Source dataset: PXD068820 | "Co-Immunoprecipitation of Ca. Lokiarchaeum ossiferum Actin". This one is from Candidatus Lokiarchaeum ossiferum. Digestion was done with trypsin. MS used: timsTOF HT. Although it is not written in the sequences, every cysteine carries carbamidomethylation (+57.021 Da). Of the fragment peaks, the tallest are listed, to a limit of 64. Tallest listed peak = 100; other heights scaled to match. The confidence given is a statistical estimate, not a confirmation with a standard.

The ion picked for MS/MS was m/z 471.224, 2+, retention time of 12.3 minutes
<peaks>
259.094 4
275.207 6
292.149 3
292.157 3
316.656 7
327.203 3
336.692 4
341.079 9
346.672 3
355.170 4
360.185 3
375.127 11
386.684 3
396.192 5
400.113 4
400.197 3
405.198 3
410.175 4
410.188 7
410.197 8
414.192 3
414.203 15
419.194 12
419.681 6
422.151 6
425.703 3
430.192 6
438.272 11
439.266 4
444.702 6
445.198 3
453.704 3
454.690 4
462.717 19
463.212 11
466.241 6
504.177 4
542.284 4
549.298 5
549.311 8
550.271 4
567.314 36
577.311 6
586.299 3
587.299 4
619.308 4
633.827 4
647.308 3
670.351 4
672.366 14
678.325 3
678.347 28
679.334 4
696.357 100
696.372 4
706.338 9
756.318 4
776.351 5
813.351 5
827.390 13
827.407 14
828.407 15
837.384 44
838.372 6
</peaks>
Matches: {"NMEEYKK": "very high"}
PTMs: none | Formula: C40H64N10O14S | Theoretical neutral mass: 940.4324 Da | Intensity explained: 43% | Bonds covered: 5 of 6 | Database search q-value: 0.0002 | Protein: Acetate--CoA ligase (NEF87_005086, A0ABY6HZQ2) | Protein positions: 26-32 | Species: Candidatus Lokiarchaeum
Explained peaks:
m/z 259.094: int EE
m/z 275.207: y2
m/z 405.198: y6-18^2
m/z 414.203: y6^2
m/z 438.272: y3
m/z 462.717: precursor-17^2
m/z 504.177: b4
m/z 549.298: y4-18
m/z 567.314: y4
m/z 678.347: y5-18
m/z 679.334: y5-17
m/z 696.357: y5
m/z 827.390: y6